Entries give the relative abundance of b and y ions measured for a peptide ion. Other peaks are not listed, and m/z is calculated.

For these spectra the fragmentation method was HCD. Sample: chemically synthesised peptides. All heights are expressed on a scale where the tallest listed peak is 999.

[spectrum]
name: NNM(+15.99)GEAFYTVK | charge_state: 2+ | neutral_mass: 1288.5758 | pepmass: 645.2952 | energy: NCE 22
#mass	Relative intensity	Ion
147.113	439	y1
229.093	384	b2
246.181	163	y2
347.229	375	y3
376.129	379	b3
510.292	306	y4
531.252	384	y9^2
588.274	441	y10^2
657.361	257	y5
728.398	542	y6
857.440	60	y7
914.462	999	y8
1061.497	437	y9

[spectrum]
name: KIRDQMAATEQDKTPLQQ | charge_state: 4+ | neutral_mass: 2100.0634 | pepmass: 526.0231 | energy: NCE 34
#mass	Relative intensity	Ion
147.076	999	y1
242.186	10	b2
257.161	20	b4^2
275.135	62	y2
321.190	18	b5^2
386.710	87	b6^2
398.287	18	b3
422.229	271	b7^2
457.747	325	b8^2
485.272	47	y4
508.271	221	b9^2
539.607	156	b14^3
571.958	138	b15^3
572.793	149	b10^2
586.320	20	y5
609.652	48	b16^3
636.822	93	b11^2
641.373	58	b5
694.335	205	b12^2
758.383	115	b13^2
772.413	72	b6
808.907	123	b14^2
829.441	25	y7
843.451	114	b7
913.975	38	b16^2
914.488	187	b8
1015.535	35	b9
1144.578	47	b10
1387.663	25	b12

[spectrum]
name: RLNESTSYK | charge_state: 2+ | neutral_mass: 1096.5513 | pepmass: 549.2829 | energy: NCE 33
#mass	Relative intensity	Ion
147.113	716	y1
310.176	373	y2
397.208	95	y3
513.278	123	b4
600.310	84	b5
701.358	193	b6
788.390	999	b7
951.453	641	b8

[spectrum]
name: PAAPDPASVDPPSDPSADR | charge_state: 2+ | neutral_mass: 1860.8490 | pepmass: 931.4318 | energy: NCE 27
#mass	Relative intensity	Ion
169.097	84	b2
175.119	38	y1
240.134	177	b3
290.146	9	y2
337.187	27	b4
361.183	5	y3
452.214	326	b5
471.220	21	y9^2
545.268	485	y5
549.267	36	b6
620.304	53	b7
660.295	13	y6
705.828	130	y14^2
707.336	28	b8
747.327	10	y7
806.404	51	b9
811.868	267	y16^2
844.380	33	y8
847.387	150	y17^2
882.905	6	y18^2
921.431	452	b10
941.432	999	y9
1018.484	4	b11
1056.459	107	y10
1155.528	28	y11
1242.560	55	y12
1313.597	11	y13
1317.596	98	b14
1410.650	180	y14
1525.677	12	y15
1622.729	48	y16
1687.745	6	b18
1693.766	5	y17

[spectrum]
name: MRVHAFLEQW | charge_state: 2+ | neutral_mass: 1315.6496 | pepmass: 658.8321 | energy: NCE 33
#mass	Relative intensity	Ion
205.097	999	y1
298.160	180	b5^2
333.156	289	y2
371.694	398	b6^2
492.758	388	b8^2
524.276	359	b4
556.787	184	b9^2
595.313	256	b5
742.382	490	b6
855.466	333	b7
984.508	741	b8
1112.567	247	b9

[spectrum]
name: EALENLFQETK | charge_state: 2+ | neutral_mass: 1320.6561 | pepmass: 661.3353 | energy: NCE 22
#mass	Relative intensity	Ion
147.113	124	y1
201.087	209	b2
248.160	148	y2
314.171	93	b3
377.203	151	y3
440.232	17	y7^2
443.214	53	b4
504.753	35	y8^2
505.262	243	y4
557.257	23	b5
561.295	256	y9^2
596.814	33	y10^2
652.330	999	y5
670.341	50	b6
765.414	212	y6
817.409	23	b7
879.457	429	y7
1008.500	276	y8
1121.584	122	y9

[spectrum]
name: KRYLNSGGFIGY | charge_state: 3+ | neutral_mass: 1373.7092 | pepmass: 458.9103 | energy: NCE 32
#mass	Relative intensity	Ion
182.081	999	y1
239.103	530	y2
285.203	13	b2
338.200	11	b5^2
410.227	23	b7^2
438.738	112	b8^2
512.272	180	b9^2
561.351	33	b4
568.814	16	b10^2
597.325	14	b11^2
675.394	83	b5
762.426	24	b6
819.447	36	b7
876.469	345	b8
1023.537	276	b9

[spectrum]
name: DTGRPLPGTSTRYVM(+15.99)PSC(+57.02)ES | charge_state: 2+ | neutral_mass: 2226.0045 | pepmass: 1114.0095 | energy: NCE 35
#mass	Relative intensity	Ion
217.082	130	b2
235.092	13	y2
395.123	90	y3
430.204	650	b4
482.155	38	y4
527.257	16	b5
579.208	467	y5
620.326	139	b12^2
640.341	159	b6
701.857	36	b13^2
726.243	42	y6
737.394	999	b7
751.392	93	b14^2
794.343	35	y14^2
824.909	49	b15^2
895.463	17	b9
982.495	18	b10
996.967	21	b18^2
1005.972	22	y18^2
1056.496	399	y19^2
1061.488	141	b19^2
1083.543	78	b11
1239.644	17	b12

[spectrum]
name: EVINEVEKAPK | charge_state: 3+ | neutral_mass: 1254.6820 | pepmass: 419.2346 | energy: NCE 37
#mass	Relative intensity	Ion
147.113	300	y1
229.118	129	b2
244.166	999	y2
315.203	353	y3
336.208	36	y6^2
400.729	38	y7^2
443.298	203	y4
457.751	147	y8^2
572.340	330	y5
800.451	155	y7
914.494	155	y8

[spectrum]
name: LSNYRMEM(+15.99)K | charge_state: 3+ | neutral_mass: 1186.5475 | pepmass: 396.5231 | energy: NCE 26
#mass	Relative intensity	Ion
147.113	44	y1
201.123	36	b2
294.148	77	y2
355.670	5	y5^2
423.191	6	y3
437.202	39	y6^2
494.223	209	y7^2
537.739	999	y8^2
554.231	10	y4
710.332	13	y5
873.396	18	y6

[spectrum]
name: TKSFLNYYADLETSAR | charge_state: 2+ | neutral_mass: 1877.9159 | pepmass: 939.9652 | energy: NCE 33
#mass	Relative intensity	Ion
175.119	191	y1
230.150	569	b2
246.156	64	y2
317.182	183	b3
333.188	89	y3
434.236	269	y4
464.250	132	b4
563.278	148	y5
577.334	237	b5
676.362	558	y6
691.377	91	b6
791.389	287	y7
854.441	107	b7
862.427	571	y8
889.441	89	y15^2
1025.490	999	y9
1088.541	36	b9
1188.553	727	y10
1203.568	53	b10
1302.596	963	y11
1316.652	31	b11
1415.680	438	y12
1562.749	181	y13
1633.774	56	b14
1649.781	490	y14